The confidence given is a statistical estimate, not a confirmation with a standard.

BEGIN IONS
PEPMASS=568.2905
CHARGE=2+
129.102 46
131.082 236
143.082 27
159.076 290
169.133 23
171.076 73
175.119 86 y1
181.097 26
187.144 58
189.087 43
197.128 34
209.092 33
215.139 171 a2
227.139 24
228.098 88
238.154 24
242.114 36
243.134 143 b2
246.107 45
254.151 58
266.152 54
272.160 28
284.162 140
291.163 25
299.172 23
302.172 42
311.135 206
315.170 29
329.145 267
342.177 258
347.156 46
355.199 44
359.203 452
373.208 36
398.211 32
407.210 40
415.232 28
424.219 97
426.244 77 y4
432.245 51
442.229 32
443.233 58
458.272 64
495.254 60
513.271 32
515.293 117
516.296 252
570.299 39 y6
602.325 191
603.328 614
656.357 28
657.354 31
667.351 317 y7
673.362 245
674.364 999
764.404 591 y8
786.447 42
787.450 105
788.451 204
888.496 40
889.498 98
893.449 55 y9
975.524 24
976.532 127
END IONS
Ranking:
- LEEPPGSPGPR: 99%
Mods: none
Precursor mass error: -0.4 ppm
Bonds covered: 6 of 10
Protein match: Glycerol-3-phosphate acyltransferase 2, mitochondrial (Gpat2, Q14DK4)
Protein positions: 289-299
Organism: Mus musculus
Observed mass: 1134.566 Da
Cleavage: one end was not made by the enzyme

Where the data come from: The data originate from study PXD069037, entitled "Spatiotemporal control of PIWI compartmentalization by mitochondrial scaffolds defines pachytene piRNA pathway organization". Sample source (organism): Mus musculus. Recorded for this sample: material: testis; genotype: wild type; time: adult; extract: immunoprecipitate. Proteins were cut into peptides with trypsin. The instrument in this experiment was Q Exactive. Fragments with a clear isotope pattern were recalculated as singly charged ions.